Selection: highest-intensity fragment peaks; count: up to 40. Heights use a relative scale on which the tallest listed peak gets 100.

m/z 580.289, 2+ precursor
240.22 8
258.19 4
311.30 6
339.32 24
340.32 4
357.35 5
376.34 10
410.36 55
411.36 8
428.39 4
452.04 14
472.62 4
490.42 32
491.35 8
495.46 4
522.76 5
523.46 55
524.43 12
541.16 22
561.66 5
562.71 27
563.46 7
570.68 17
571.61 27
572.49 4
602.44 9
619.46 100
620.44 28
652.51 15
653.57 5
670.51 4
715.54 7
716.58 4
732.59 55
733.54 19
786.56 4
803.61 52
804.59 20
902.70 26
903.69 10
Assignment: EQVALENGGSR
Estimated probability: 0.99
Mods: none
Chemical formula: C46H78N16O19
Peak labels: 240.22 is b2-H2O, 258.19 is b2, 339.32 is b3-H2O, 357.35 is b3, 376.34 is y4, 410.36 is b4-H2O, 428.39 is b4, 452.04 is y9++, 490.42 is y5, 491.35 is y5 isotope, 523.46 is b5-H2O, 571.61 is prec-H2O++, 602.44 is y6-NH3, 619.46 is y6, 620.44 is y6 isotope, 652.51 is b6-H2O, 670.51 is b6, 715.54 is y7-NH3, 732.59 is y7, 733.54 is y7 isotope, 786.56 is y8-NH3, 803.61 is y8, 804.59 is y8 isotope, 902.70 is y9, 903.69 is y9 isotope

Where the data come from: Source species: Selaginella moellendorffii. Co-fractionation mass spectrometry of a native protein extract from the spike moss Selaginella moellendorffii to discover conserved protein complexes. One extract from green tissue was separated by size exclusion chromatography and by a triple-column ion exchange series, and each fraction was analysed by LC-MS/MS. Enzyme: trypsin. The spectra were recorded on Orbitrap Fusion Lumos. Expect fragment mass errors of up to 0.5 m/z.